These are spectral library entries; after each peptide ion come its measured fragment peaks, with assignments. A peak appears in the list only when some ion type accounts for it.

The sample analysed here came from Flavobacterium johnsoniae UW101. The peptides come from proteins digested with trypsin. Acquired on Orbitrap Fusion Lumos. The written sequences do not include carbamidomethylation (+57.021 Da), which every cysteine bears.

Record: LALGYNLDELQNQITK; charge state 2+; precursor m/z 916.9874
147.11	24	y1+
157.13	50	a2+
185.13	100	b2+
242.15	45	internal ALG
248.16	39	y2+
334.18	47	internal LGY
356.19	30	internal LQN
484.25	25	internal LQNQ
603.35	51	y5+
731.40	42	y6+
844.49	26	y7+
973.53	47	y8+
1088.56	53	y9+
1201.63	32	y10+
1315.69	40	y11+
1316.68	42	y11+ isotope
1535.77	35	y13+
How sure: secure, 99%

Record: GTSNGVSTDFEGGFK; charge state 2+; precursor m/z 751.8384
129.10	6	y1-H2O+
131.08	4	a2+
141.07	2	b2-H2O+
147.11	4	y1+
159.08	6	b2+
172.07	3	internal NG
202.08	7	internal SN
228.10	6	b3-H2O+
241.09	2	internal SNG-H2O
259.10	7	internal SNG
271.14	3	internal NGV
294.18	4	y2+
342.14	2	b4-H2O+
343.12	3	b4-NH3+
351.20	6	y3+
360.15	2	b4+
399.16	2	b5-H2O+
400.15	6	b5-NH3+
408.22	22	y4+
417.17	2	b5+
498.23	2	b6-H2O+
499.21	2	b6-NH3+
519.26	2	y5-H2O+
537.27	8	y5+
684.33	16	y6+
799.36	13	y7+
900.41	19	y8+
969.43	5	y9-H2O+
987.44	100	y9+
1086.51	11	y10+
1143.53	17	y11+
1240.54	3	y12-NH3+
1257.57	6	y12+
1327.57	3	y13-NH3+
1344.60	2	y13+
How sure: secure, 99%

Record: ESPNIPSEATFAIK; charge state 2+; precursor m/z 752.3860
129.10	3	y1-H2O+
147.11	3	y1+
167.08	3	internal SP-H2O
184.11	6	internal PN-CO
185.09	2	internal SP
189.09	2	a2+
199.07	2	b2-H2O+
212.10	67	internal PN
217.08	1	b2+
260.20	2	y2+
296.12	4	b3-H2O+
299.13	1	internal SPN
314.13	3	b3+
320.16	1	internal ATF
325.19	15	internal PNI
331.23	3	y3+
385.17	6	internal PSEA
391.20	2	internal ATFA
410.17	8	b4-H2O+
412.22	1	internal SPNI
428.18	6	b4+
478.30	4	y4+
482.26	4	y9++
486.22	2	internal PSEAT
513.27	2	a5+
523.25	6	b5-H2O+
541.26	4	b5+
579.35	4	y5+
633.29	4	internal PSEATF
644.35	2	y12++
650.39	5	y6+
779.42	2	y7+
866.46	7	y8+
945.50	4	y9-H2O+
963.51	100	y9+
1076.59	6	y10+
1190.63	3	y11+
1287.69	2	y12+
How sure: secure, 99%

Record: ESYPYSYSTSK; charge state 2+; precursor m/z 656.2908
129.10	12	y1-H2O+
136.08	93	imm Y
147.11	10	y1+
189.09	11	a2+
199.07	12	b2-H2O+
217.08	12	b2+
233.13	15	internal YP-CO
261.12	12	internal YP
362.13	7	b3-H2O+
422.22	16	y4+
466.72	39	y8++
585.29	9	y5+
672.32	34	y6+
835.39	29	y7+
932.44	100	y8+
How sure: secure, 99%

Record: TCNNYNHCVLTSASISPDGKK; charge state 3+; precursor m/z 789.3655
186.12	12	internal GK
234.09	15	a2+
262.09	52	b2+
275.08	8	internal CN
300.12	8	internal SPD
332.23	30	y3+
398.20	42	internal PDGK
452.67	9	b7++
473.14	8	b4-NH3+
532.69	25	b8++
544.31	83	y5+
545.79	7	y11++
573.71	10	b9-NH3++
582.22	17	b9++
613.33	10	y6-H2O+
629.76	11	b10-H2O++
631.34	100	y6+
638.76	12	b10++
653.23	7	b5+
680.78	8	b11-NH3++
744.43	33	y7+
813.45	10	y8-H2O+
831.46	84	y8+
886.32	7	b7-H2O+
902.49	57	y9+
904.34	11	b7+
989.52	92	y10+
1044.49	12	y19-NH3++
1053.01	19	y19++
1053.51	34	y19++ isotope
1064.36	18	b8+
1072.56	10	y11-H2O+
1090.57	94	y11+
1146.40	7	b9-NH3+
1163.43	41	b9+
1203.65	41	y12+
1259.49	9	b10-NH3+
1276.52	26	b10+
1302.72	12	y13+
How sure: secure, 99%